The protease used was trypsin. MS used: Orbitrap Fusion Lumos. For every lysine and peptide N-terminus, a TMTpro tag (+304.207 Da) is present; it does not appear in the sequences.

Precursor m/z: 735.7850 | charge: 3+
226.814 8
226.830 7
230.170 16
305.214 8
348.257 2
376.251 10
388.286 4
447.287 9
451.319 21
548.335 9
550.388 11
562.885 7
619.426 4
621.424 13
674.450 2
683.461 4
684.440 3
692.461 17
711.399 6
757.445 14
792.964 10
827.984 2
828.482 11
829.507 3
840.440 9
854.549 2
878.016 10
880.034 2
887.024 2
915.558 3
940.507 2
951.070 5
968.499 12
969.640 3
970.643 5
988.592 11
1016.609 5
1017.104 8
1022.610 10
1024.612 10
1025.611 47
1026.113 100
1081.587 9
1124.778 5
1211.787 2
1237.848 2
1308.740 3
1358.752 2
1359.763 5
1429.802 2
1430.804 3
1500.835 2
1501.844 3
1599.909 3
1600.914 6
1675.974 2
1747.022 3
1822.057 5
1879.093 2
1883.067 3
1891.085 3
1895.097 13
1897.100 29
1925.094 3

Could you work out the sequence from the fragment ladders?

Precursor m/z 735.7850 at 3+ works out to 2204.333 Da neutral mass.

y ions: C-terminus first, starting mass water plus a proton (19.018):
y1 451.319: +432.301 = K(+304.21)
y2 550.388: +99.069 = V
y3 621.424: +71.036 = A
y4 692.461: +71.037 = A
y6 1237.848: +545.387 = perhaps K(+304.21) + L/I (order unknown)
Going from the last y ion to the whole peptide (MH+): 967.49 = a gap that this step does not resolve

b-ion ladder, read starting at the N-terminus, from a single proton (1.007):
b1 376.251: +375.244 = A with the terminal +304.21
b2 447.287: +71.036 = A
b3 548.335: +101.048 = T
b4 711.399: +163.064 = Y
b5 840.440: +129.041 = E
b6 968.499: +128.059 = Q
b7 1081.587: +113.088 = L/I

Joining the ladders at b 1081.587 and y 692.461: 432.30 = K(+304.21)

So the match is AATYEQIKAAVK, and its mass works out to 2204.335 Da. The ladders do not distinguish L from I.

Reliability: almost certain, 99%
Assigned peaks: {"305.214": "intact tag", "348.257": "a1+", "376.251": "b1+", "447.287": "b2+", "451.319": "y1+", "548.335": "b3+", "550.388": "y2+", "562.885": "y5++", "619.426": "y6++", "621.424": "y3+", "674.450": "y4-H2O+", "683.461": "y7++", "692.461": "y4+", "711.399": "b4+", "757.445": "b8++", "792.964": "b9++", "828.482": "b10++", "829.507": "y9++", "840.440": "b5+", "878.016": "b11++", "880.034": "y10++", "915.558": "y11++", "940.507": "a6+", "968.499": "b6+", "1081.587": "b7+", "1237.848": "y6+"}